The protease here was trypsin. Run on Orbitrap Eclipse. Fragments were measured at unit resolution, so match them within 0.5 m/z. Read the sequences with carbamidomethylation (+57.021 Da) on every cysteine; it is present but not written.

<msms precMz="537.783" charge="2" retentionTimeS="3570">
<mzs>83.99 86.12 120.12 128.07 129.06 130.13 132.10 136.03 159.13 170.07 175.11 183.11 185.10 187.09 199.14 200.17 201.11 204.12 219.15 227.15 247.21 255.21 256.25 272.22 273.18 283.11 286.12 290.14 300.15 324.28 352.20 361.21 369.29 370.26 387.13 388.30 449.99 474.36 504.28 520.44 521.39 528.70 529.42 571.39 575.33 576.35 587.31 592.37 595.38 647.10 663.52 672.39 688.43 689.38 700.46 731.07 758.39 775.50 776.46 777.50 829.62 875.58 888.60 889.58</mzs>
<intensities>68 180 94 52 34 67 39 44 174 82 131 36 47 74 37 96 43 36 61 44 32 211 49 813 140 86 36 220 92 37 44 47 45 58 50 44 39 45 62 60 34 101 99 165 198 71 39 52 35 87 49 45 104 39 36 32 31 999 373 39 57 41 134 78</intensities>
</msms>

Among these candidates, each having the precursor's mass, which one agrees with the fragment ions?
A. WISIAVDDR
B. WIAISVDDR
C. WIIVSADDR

Option: A; peptide: WISIAVDDR.

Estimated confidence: 99%
Fragment ions:
- y1+, 175.11
- y2+, 290.14
- y4+, 504.28
- y5+, 575.33
- y6+, 688.43
- y7+, 775.50
- y8+, 888.60
- b2+, 300.15
- b5+, 571.39
- y7-NH3+, 758.39
- b3-H2O+, 369.29
- a2+, 272.22
- precursor-H2O++, 528.70
- L/I immonium, 86.12
- y5+ 13C, 576.35
- y6+ 13C, 689.38
- y7+ 13C, 776.46
- y8+ 13C, 889.58